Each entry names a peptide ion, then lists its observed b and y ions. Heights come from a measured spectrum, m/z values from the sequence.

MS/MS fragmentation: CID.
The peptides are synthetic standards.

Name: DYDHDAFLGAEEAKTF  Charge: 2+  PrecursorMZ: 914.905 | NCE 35
267.134 2 "y2"; 279.098 1 "b2"; 394.124 2 "b3"; 395.229 15 "y3"; 466.266 15 "y4"; 483.251 1 "y9(2+)"; 489.204 1 "b8(2+)"; 517.714 1 "b9(2+)"; 531.183 17 "b4"; 553.233 3 "b10(2+)";
592.303 1 "y11(2+)"; 595.309 13 "y5"; 617.754 8 "b11(2+)"; 646.210 45 "b5"; 682.276 8 "b12(2+)"; 717.247 49 "b6"; 718.346 45 "y13(2+)"; 724.351 18 "y6"; 775.860 26 "y14(2+)"; 781.842 10 "b14(2+)";
795.388 11 "y7"; 832.365 96 "b15(2+)"; 852.410 65 "y8"; 857.391 73 "y15(2+)"; 864.316 78 "b7"; 965.494 40 "y9"; 977.400 100 "b8"; 1034.421 27 "b9"; 1105.458 49 "b10"; 1112.562 33 "y10";
1183.599 40 "y11"; 1234.501 44 "b11"; 1298.626 30 "y12"; 1363.544 55 "b12"; 1434.581 97 "b13"; 1435.685 59 "y13"; 1550.712 2 "y14"; 1562.676 21 "b14"; 1663.724 1 "b15"

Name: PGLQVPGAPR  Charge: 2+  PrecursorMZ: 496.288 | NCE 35
155.081 19 "b2"; 175.119 8 "y1"; 249.145 2 "y5(2+)"; 268.166 31 "b3"; 272.172 28 "y2"; 298.679 1 "y6(2+)"; 343.209 6 "y3"; 396.224 100 "b4"; 400.230 16 "y4"; 419.251 6 "y8(2+)";
447.761 1 "y9(2+)"; 592.345 6 "b6"; 596.352 94 "y6"; 649.367 3 "b7"; 720.404 14 "b8"; 724.410 68 "y7"; 817.457 2 "b9"; 837.494 15 "y8"; 894.516 21 "y9"

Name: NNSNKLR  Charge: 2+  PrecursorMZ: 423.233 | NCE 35
175.119 35 "y1"; 229.093 32 "b2"; 265.674 1 "y4(2+)"; 279.635 2 "b5(2+)"; 288.203 66 "y2"; 309.190 11 "y5(2+)"; 316.125 8 "b3"; 336.177 2 "b6(2+)"; 366.212 87 "y6(2+)"; 416.298 17 "y3";
430.168 2 "b4"; 530.341 37 "y4"; 558.263 8 "b5"; 617.373 100 "y5"; 671.347 15 "b6"; 731.416 6 "y6"

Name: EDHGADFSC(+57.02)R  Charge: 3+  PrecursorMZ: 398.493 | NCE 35
168.078 1 "y2(2+)"; 175.119 1 "y1"; 211.594 6 "y3(2+)"; 220.082 1 "b4(2+)"; 245.077 1 "b2"; 255.601 1 "b5(2+)"; 285.129 10 "y4(2+)"; 313.114 2 "b6(2+)"; 335.150 16 "y2"; 342.642 2 "y5(2+)";
378.161 3 "y6(2+)"; 382.136 1 "b3"; 386.648 100 "b7(2+)"; 422.182 32 "y3"; 430.164 2 "b8(2+)"; 510.180 2 "b9(2+)"; 510.194 2 "b5"; 532.714 2 "y9(2+)"; 569.250 6 "y4"; 625.221 3 "b6";
684.277 1 "y5"; 755.314 1 "y6"; 772.290 1 "b7"